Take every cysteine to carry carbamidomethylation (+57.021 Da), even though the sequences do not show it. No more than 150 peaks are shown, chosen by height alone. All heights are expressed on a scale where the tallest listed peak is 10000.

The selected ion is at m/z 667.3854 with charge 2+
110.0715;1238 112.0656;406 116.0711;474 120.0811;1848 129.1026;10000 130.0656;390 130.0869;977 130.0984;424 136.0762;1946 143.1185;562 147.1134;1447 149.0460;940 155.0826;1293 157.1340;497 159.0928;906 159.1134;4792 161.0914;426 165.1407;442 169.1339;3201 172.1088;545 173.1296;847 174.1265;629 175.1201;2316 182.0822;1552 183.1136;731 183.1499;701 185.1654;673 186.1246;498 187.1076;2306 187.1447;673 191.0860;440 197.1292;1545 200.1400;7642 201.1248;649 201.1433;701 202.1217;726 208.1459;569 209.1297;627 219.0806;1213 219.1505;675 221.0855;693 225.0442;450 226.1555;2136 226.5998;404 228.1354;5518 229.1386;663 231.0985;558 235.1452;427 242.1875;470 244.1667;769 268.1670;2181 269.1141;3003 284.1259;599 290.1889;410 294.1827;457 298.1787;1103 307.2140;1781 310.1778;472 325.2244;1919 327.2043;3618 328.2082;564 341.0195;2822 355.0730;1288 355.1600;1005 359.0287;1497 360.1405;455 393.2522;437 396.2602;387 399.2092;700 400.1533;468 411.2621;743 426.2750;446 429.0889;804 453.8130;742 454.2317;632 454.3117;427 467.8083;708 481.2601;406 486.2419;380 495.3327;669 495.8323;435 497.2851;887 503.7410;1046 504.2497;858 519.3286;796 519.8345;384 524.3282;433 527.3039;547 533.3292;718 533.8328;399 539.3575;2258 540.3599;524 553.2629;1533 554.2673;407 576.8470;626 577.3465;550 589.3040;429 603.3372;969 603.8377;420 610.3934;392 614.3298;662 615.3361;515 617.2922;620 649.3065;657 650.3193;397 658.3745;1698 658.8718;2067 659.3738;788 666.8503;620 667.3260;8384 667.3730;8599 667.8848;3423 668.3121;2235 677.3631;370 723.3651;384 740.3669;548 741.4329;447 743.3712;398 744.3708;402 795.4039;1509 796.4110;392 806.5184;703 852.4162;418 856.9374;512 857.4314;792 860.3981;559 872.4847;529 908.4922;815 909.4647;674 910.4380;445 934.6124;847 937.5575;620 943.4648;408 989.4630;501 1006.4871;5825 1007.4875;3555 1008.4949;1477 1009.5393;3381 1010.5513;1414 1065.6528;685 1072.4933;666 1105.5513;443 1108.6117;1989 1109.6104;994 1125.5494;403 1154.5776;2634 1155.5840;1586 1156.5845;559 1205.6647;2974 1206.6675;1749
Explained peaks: {"136.0762": "imm. Y", "182.0822": "y1", "208.1459": "b2-18", "209.1297": "b2-17", "226.1555": "b2", "268.1670": "internal PGI", "269.1141": "y2", "298.1787": "internal PVT", "307.2140": "b3-18", "325.2244": "b3", "396.2602": "internal LKPG", "399.2092": "internal PGIM", "400.1533": "y3", "411.2621": "b8(2+)", "426.2750": "b4", "467.8083": "b9(2+)", "486.2419": "internal PGIMS", "524.3282": "b10-18(2+)", "533.3292": "b10(2+)", "533.8328": "b10(2+)+i", "539.3575": "b5", "540.3599": "b5+i", "576.8470": "b11(2+)", "577.3465": "b11(2+)+i", "603.3372": "y11(2+)", "603.8377": "y11(2+)+i", "649.3065": "y6-18", "658.3745": "precursor-18(2+)", "658.8718": "precursor-17(2+)", "659.3738": "precursor-17(2+)+i", "795.4039": "y7", "796.4110": "y7+i", "908.4922": "y8", "934.6124": "b9", "1009.5393": "y9", "1010.5513": "y9+i", "1065.6528": "b10", "1108.6117": "y10", "1109.6104": "y10+i", "1205.6647": "y11", "1206.6675": "y11+i"}
Rank 1: KPVTLKPGIMSY
Conf.: confident, 99%
Modifications: none; Chemical formula: C62H104N14O16S; Theoretical neutral mass: 1332.7475 Da; Bonds covered: 9 of 11; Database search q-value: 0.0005; Order taken from the database: K6-G8

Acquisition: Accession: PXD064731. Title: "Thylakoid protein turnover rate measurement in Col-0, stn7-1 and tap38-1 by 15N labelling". The sample was sourced from Arabidopsis thaliana. Conditions of this sample: strain: Col-0; genotype: wild type; treatment: 15N metabolic labelling. The peptides result from digestion with trypsin. Run on Orbitrap Exploris 240, fragmented with HCD.